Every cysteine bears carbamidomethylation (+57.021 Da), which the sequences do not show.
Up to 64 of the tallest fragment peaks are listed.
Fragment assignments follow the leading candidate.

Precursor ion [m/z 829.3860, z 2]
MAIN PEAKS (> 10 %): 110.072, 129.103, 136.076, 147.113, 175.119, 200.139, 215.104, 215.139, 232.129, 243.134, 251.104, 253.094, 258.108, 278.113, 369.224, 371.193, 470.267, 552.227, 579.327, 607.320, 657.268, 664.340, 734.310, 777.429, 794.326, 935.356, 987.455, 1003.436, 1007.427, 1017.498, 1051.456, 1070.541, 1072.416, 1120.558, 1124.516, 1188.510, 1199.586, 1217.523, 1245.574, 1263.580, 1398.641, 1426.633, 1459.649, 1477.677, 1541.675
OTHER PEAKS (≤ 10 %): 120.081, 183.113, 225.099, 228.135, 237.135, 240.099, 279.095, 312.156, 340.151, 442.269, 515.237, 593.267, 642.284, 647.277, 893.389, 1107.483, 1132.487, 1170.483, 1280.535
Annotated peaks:
110.072	imm. H
136.076	imm. Y
200.139	internal QV-CO
215.104	y2-NH3
215.139	a2
225.099	internal SH
228.135	internal QV
232.129	y2
237.135	internal VH
240.099	internal EQ-H2O
243.134	b2
251.104	internal DY-CO
253.094	internal HD
258.108	internal EQ
278.113	internal YN
279.095	internal DY
371.193	b3
579.327	a5
607.320	b5
647.277	y5
664.340	b6
734.310	y6
777.429	b7
987.455	y9-CH4SO
1051.456	y9
1124.516	y10-CH4SO
1188.510	y10
1199.586	b11-CH4SO
1245.574	b11-H2O
1263.580	b11
1398.641	a12
1426.633	b12
Candidates, best first:
#1 LEQVHGLM[Oxidation]SHDYNV | 0.99
Modified residues: oxidation on M8 | Elemental formula: C71H108N20O24S | Calculated mass: 1656.7566 Da | Share of listed intensity explained: 62%

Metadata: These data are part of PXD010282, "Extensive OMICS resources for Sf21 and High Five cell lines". The study's record names Spodoptera frugiperda and Trichoplusia ni. The peptides come from proteins digested with trypsin. Processing: isotope clusters collapsed and converted to charge 1; other peaks left as measured.